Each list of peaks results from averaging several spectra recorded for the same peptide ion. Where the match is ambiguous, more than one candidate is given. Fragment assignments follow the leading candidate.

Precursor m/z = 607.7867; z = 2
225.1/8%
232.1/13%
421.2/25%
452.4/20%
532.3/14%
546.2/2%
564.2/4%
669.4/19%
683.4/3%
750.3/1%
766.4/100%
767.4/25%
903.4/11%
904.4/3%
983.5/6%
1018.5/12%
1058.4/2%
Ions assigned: y2 at 232.1; a4 at 421.2; y9 2+ at 452.4; y6 at 532.3; b5 at 546.2; y7 at 669.4; b6 at 683.4; y8 at 766.4; y8 isotope at 767.4; y9 at 903.4; y9 isotope at 904.4; b10 at 983.5; y10 at 1018.5
Candidates:
1) PVDHPHGGGEGR (confident, 99%)
Calculated monoisotopic mass: 1213.5588 Da
Bond coverage: 6 of 11
Protein's organism: Escherichia coli

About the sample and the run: The specimen is from Escherichia coli. The peptide ions were fragmented by HCD. Fragment m/z values are accurate only to about 0.5.